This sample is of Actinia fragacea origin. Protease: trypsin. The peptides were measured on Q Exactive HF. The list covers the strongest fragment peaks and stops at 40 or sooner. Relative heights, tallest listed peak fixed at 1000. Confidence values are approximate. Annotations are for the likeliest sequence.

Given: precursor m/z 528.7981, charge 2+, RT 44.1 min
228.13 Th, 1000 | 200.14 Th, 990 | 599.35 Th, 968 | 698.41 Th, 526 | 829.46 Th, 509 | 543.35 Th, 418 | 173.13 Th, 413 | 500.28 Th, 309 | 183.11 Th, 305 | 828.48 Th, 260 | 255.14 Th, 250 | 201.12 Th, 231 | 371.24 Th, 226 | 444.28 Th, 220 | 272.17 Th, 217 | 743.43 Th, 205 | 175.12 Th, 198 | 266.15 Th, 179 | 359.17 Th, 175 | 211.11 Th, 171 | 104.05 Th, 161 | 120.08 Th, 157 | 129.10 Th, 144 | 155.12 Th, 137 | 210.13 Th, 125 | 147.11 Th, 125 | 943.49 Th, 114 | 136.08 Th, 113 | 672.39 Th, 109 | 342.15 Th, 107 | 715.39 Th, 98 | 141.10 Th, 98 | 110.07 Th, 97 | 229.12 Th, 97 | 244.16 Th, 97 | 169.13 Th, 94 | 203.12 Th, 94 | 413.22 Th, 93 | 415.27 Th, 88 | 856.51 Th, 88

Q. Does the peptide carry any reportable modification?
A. No, nothing to report.

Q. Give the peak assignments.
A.
175.12 y1
272.17 y2
371.24 y3
500.28 y4
599.35 y5
698.41 y6
829.46 y7
943.49 y8
228.13 b2
359.17 b3
255.14 y2-NH3
211.11 b2-NH3
342.15 b3-NH3
200.14 a2
201.12 int(VE-CO)
229.12 int(VE)
104.05 Imm-M

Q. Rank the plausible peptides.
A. LNMVVEVPR
ID confidence: 99%

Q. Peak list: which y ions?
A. y1, y2, y3, y4, y5, y6, y7 and y8.